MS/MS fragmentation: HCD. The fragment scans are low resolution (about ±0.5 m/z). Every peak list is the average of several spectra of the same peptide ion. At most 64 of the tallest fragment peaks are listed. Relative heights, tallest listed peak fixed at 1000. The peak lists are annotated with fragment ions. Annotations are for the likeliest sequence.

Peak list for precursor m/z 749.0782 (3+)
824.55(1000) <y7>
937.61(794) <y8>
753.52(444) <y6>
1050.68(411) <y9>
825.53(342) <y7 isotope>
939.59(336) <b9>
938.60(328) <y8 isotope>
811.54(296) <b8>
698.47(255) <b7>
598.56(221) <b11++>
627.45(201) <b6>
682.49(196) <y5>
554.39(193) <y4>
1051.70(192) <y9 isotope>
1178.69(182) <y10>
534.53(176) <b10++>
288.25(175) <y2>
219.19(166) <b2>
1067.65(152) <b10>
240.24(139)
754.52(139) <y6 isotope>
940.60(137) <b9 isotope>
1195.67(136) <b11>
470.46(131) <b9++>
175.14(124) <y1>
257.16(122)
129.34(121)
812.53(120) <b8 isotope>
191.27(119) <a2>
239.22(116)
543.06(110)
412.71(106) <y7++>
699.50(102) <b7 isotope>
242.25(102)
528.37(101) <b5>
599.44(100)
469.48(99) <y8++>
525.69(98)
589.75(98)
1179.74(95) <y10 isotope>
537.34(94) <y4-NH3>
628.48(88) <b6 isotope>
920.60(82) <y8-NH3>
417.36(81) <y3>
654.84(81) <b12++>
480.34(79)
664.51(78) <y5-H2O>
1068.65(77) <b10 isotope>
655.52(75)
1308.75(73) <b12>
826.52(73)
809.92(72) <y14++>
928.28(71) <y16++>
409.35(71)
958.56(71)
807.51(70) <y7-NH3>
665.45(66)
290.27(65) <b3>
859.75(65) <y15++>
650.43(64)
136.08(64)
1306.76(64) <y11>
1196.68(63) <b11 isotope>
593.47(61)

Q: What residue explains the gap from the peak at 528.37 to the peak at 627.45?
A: With a residue mass of 99.07, valine (V) matches the gap of 99.08.

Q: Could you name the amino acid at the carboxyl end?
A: Residue: arginine (R).

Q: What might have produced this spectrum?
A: FAATHVALQQQLIAAQHELR
Match probability: 0.99

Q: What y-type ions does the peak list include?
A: y1, y2, y3, y4, y5, y6, y7, y8, y9, y10, y11, y14, y15 and y16.